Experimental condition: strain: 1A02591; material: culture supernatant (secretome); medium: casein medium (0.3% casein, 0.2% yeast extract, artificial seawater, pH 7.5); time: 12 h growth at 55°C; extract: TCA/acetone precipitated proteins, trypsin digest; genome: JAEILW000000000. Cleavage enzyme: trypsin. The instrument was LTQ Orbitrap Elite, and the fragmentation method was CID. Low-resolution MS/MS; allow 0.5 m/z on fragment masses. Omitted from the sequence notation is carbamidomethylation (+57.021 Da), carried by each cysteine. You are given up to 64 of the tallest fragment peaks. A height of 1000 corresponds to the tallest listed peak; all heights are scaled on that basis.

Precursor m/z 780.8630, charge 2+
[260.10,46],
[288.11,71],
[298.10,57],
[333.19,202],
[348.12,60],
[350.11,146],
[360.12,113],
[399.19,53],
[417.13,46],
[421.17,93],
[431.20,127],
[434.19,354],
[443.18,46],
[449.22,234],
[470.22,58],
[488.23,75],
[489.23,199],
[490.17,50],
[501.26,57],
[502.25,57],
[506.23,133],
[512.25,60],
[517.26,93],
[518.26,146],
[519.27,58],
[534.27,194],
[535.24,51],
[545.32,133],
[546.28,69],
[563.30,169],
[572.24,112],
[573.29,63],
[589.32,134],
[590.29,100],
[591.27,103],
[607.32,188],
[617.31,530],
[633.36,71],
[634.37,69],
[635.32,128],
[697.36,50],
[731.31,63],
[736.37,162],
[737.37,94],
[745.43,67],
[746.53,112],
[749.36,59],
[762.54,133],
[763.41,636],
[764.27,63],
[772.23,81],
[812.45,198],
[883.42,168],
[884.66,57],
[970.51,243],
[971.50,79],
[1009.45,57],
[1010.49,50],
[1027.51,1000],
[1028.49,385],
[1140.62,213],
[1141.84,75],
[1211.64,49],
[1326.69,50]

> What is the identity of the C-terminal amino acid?
Lysine, written K.

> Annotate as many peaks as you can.
mz,ion
512.25,y4
697.36,y6 +NA
812.45,y7 +D
883.42,y8 +A
970.51,y9 +S
1027.51,y10 +G
1140.62,y11 +L
1211.64,y12 +A
1326.69,y13 +D
350.11,b3 +YAD
421.17,b4 +A
534.27,b5 +L
591.27,b6 +G
749.36,b8 +SA
1009.45,y10-H2O
333.19,b3-NH3
517.26,b5-NH3
731.31,b8-H2O
506.23,a5
563.30,a6
772.23,precursor-H2O++
535.24,b5 isotope
971.50,y9 isotope
1028.49,y10 isotope

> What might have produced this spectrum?
YADALGSADNATTYK (confidence 99%)

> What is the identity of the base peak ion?
m/z: 1027.51 | Ion: y10 | Description: the last 10 residues (GSADNATTYK), charge 1+

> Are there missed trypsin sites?
No.

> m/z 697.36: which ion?
The peak at m/z 697.36 belongs to y6, i.e. the last 6 residues (NATTYK), charge 1+.

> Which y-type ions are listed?
y4, y6, y7, y8, y9, y10, y11, y12 and y13.